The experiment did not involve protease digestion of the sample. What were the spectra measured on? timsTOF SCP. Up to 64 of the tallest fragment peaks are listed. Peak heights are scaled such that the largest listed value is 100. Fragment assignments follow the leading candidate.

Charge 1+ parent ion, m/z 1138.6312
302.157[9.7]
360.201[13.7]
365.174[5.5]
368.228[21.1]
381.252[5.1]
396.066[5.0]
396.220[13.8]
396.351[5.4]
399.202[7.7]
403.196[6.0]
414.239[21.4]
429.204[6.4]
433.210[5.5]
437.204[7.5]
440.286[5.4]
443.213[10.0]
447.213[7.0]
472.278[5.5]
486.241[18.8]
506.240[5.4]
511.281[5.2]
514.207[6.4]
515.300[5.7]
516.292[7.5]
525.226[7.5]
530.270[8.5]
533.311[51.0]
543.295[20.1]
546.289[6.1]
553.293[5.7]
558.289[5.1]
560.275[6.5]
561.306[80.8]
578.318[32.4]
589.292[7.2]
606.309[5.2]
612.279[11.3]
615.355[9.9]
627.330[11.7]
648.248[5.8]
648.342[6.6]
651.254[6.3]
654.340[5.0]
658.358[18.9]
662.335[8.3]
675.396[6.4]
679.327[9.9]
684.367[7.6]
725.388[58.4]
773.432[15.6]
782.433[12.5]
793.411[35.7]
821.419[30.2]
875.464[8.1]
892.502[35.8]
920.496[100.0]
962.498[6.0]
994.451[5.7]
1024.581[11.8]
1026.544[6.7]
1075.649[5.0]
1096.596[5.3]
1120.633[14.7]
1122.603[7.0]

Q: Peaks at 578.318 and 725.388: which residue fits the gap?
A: Spacing 147.070 -> phenylalanine (F), residue mass 147.068.

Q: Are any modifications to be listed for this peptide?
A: Modifications to report: none.

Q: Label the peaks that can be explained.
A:
ion	m/z
b4	414.239
internal LGDF	433.210
a5	533.311
b5-H2O	543.295
b5	561.306
y5	578.318
b6	658.358
y6	725.388
b7	821.419
a8	892.502
b8	920.496

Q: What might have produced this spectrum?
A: KLGDFPYVSI
How sure: secure, 99%